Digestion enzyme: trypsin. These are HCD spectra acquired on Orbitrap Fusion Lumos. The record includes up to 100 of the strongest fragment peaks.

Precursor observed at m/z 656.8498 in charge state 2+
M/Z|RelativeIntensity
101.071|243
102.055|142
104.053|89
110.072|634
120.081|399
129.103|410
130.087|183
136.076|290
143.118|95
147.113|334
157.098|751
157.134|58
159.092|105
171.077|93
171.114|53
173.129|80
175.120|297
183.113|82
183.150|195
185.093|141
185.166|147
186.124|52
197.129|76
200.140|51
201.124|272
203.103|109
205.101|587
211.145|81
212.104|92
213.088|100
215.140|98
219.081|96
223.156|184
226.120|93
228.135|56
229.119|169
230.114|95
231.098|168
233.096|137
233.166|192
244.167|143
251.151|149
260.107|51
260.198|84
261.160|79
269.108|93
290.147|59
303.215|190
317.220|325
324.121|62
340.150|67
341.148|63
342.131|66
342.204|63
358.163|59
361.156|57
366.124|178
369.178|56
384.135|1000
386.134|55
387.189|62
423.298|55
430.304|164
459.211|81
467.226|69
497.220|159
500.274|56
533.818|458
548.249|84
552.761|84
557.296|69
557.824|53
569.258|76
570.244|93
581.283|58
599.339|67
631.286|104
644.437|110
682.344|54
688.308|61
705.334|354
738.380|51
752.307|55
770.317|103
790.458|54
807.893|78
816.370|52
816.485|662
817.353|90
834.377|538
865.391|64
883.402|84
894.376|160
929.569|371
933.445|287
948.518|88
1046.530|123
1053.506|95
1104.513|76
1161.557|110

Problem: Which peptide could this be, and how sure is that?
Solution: {"DMHIGDTIIGIK": "99%"}

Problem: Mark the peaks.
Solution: {"147.11": "y1", "260.20": "y2", "317.22": "y3", "430.30": "y4", "644.44": "y6", "816.49": "y8", "929.57": "y9", "533.82": "y10^2", "599.34": "y11^2", "384.14": "b3", "497.22": "b4", "770.32": "b7", "883.40": "b8", "1053.51": "b10", "129.10": "y1-H2O", "130.09": "y1-NH3", "366.12": "b3-H2O", "752.31": "b7-H2O", "865.39": "b8-H2O", "219.08": "a2", "387.19": "int IGDT", "104.05": "imm. M", "110.07": "imm. H"}

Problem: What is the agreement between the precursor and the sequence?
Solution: Calculation gives m/z 656.8501, hence an error of -0.5 ppm.